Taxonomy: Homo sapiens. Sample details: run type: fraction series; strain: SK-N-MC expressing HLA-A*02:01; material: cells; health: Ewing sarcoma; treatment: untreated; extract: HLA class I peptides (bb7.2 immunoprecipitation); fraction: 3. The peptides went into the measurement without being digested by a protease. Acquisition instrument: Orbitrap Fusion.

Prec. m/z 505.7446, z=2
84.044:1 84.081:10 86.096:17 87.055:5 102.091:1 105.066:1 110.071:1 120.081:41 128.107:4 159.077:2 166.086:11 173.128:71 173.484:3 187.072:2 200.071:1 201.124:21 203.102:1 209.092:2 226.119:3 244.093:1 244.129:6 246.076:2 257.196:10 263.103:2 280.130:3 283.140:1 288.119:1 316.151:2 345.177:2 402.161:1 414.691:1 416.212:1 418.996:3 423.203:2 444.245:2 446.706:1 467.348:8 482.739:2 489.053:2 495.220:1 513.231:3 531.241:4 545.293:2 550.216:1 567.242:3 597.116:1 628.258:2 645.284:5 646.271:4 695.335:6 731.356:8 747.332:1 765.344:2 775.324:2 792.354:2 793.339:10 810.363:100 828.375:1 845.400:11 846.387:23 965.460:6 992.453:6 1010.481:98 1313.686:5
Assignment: SIDKTGENF
Confidence: secure
Modifications: none; Molecular formula: C43H67N11O17; Calculated mass: 1009.4716 Da; Mass error: +3.0 ppm; Intensity explained: 80%; Backbone bonds with an ion: 6 of 8; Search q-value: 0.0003; Measured neutral mass: 1009.475 Da; Order not fixed by the main ion series: S1-I2, G6-E7
Labelled peaks:
84.044 1 imm(E-H2O)
84.081 10 imm(K-NH3)
86.096 17 imm(L/I)
87.055 5 imm(N)
102.091 1 ?
105.066 1 ?
110.071 1 ?
120.081 41 imm(F)
128.107 4 ?
159.077 2 internal TG
166.086 11 y1
173.128 71 a2
173.484 3 ?
187.072 2 internal GE
200.071 1 ?
201.124 21 b2
203.102 1 ?
209.092 2 ?
226.119 3 ?
244.093 1 internal EN
244.129 6 internal DK
246.076 2 ?
257.196 10 ?
263.103 2 y2-NH3
280.130 3 y2
283.140 1 ?
288.119 1 internal TGE
316.151 2 b3
345.177 2 internal DKT
402.161 1 internal TGEN
414.691 1 b8-NH3²⁺
416.212 1 internal KTGE
418.996 3 ?
423.203 2 b8²⁺
444.245 2 b4
446.706 1 ?
467.348 8 ?
482.739 2 ?
489.053 2 ?
495.220 1 ?
513.231 3 ?
531.241 4 ?
545.293 2 b5
550.216 1 y5-NH3
567.242 3 y5
597.116 1 ?
628.258 2 ?
645.284 5 ?
646.271 4 ?
695.335 6 y6
731.356 8 b7
747.332 1 ?
765.344 2 ?
775.324 2 ?
792.354 2 y7-H2O
793.339 10 y7-NH3
810.363 100 y7
828.375 1 b8-NH3
845.400 11 b8
846.387 23 ?
965.460 6 ?
992.453 6 ?
1010.481 98 prec
1313.686 5 ?